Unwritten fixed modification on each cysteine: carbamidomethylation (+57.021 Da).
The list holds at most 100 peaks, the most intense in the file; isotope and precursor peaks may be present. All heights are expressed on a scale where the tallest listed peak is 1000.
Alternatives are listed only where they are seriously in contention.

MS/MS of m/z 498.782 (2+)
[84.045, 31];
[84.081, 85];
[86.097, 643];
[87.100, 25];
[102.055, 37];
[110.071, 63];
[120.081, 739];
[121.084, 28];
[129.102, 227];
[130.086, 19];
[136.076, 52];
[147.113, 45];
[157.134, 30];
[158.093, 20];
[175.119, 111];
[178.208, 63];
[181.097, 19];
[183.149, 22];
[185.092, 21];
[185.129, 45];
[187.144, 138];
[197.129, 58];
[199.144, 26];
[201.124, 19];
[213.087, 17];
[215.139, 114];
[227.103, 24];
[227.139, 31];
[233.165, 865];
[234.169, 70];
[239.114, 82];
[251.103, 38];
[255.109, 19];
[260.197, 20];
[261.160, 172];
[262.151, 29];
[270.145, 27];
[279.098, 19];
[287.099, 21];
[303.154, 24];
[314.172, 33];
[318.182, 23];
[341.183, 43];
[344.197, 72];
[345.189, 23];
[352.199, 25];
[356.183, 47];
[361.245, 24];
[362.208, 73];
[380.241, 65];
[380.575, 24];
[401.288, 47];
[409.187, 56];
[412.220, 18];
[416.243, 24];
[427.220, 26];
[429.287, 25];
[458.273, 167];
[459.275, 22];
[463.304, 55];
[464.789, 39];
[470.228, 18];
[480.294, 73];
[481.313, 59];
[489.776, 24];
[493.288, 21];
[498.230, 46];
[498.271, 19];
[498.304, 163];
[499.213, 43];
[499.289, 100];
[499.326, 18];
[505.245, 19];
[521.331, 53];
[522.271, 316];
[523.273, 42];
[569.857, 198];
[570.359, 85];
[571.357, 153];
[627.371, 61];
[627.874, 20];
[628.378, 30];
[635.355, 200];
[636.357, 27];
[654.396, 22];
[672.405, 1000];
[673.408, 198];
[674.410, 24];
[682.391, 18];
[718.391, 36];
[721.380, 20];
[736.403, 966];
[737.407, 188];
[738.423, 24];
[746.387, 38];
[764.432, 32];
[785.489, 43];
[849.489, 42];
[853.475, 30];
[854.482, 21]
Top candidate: FITIIM(ox)SR
Estimated confidence: 0.99
Next best: none
Molecular formula: C45H77N11O12S
Calculated mass: 995.5474 Da
Matched intensity: 71%
Bond coverage: 7 of 7
Neutral mass: 995.549 Da
Residues the ladder does not order: none
Annotated peaks: 86.097 imm(L/I); 87.100 imm(L/I) isotope; 120.081 imm(F); 121.084 imm(F) isotope; 158.093 y1-NH3+; 175.119 y1+; 187.144 int IT-CO; 197.129 int IT-H2O; 215.139 int IT; 233.165 a2+; 234.169 a2+ isotope; 261.160 b2+; 262.151 y2+; 318.182 y5++; 344.197 b3-H2O+; 345.189 y3-CH4SO+; 362.208 b3+; 409.187 y3+; 416.243 y7-H2O++; 458.273 y4-CH4SO+; 459.275 y4-CH4SO+ isotope; 489.776 precursor-H2O++; 505.245 y4-NH3+; 522.271 y4+; 523.273 y4+ isotope; 571.357 y5-CH4SO+; 635.355 y5+; 636.357 y5+ isotope; 672.405 y6-CH4SO+; 673.408 y6-CH4SO+ isotope; 674.410 y6-CH4SO+ 2nd isotope; 718.391 y6-H2O+; 736.403 y6+; 737.407 y6+ isotope; 785.489 y7-CH4SO+; 849.489 y7+

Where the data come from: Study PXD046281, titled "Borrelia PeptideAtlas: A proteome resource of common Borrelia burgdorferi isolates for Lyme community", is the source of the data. This one is from Borreliella burgdorferi. Recorded for this sample: run type: fraction series; strain: B31-5A4; extract: total proteome, high pH reversed-phase fractionation; fraction: fraction 5.